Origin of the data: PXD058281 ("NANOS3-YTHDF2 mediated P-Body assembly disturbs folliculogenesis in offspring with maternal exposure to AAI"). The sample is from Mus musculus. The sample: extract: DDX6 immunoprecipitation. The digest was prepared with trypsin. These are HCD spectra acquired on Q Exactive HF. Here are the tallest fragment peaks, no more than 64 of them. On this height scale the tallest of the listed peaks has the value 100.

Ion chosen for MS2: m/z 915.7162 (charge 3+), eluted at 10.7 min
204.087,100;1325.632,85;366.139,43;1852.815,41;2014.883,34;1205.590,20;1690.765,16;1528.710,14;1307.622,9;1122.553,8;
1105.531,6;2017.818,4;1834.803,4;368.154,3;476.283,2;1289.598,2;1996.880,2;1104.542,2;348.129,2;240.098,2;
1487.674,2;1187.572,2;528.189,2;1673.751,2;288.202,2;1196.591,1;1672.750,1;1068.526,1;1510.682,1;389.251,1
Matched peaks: 204.087: HexNAc; 1325.632: Y1+; 366.139: HexHexNAc; 1852.815: Y4+; 2014.883: Y5+; 1690.765: Y3+; 1528.710: Y2+; 1122.553: Y0+; 368.154: b3-H2O+; 476.283: y4+; 240.098: b2-H2O+; 528.189: Hex2HexNAc; 288.202: y2+; 389.251: y3+
ID: EQQFN(HexNAc4Hex5)STIR, high, 90%
Precursor error: -0.5 ppm | Share of listed intensity explained: 85% | Measured neutral mass: 2744.127 Da